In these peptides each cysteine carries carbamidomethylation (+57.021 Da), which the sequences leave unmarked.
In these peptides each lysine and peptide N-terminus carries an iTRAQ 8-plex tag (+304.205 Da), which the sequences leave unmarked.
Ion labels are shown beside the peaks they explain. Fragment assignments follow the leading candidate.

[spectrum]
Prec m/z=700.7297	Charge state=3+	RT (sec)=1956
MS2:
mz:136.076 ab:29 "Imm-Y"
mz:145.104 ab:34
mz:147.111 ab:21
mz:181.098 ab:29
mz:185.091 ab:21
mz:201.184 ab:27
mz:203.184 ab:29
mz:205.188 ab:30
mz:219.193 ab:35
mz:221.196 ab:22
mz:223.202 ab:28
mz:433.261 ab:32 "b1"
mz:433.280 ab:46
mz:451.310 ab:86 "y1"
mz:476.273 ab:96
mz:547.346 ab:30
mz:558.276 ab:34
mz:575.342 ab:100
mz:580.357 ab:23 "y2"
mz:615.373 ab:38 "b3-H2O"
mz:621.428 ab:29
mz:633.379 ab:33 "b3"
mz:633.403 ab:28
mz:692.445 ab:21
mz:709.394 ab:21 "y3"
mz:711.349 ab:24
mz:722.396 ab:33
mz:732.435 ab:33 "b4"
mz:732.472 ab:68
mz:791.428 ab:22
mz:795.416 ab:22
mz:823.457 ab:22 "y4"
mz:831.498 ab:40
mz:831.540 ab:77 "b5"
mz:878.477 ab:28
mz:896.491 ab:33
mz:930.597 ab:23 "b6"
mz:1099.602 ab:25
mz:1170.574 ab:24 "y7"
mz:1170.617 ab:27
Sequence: QLSVVVPSYNEEK
Chance of being right: 0.99
Monoisotopic mass: 2099.1724 Da
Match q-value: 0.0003
Observed mass: 2099.167 Da
Order not shown by the fragments: L2-S3, P7-Y9

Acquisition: The sample under study is from Felis catus. The sample: time: 7 days post-infection. Digestion enzyme: trypsin. Mass spectrometer used: TripleTOF 5600.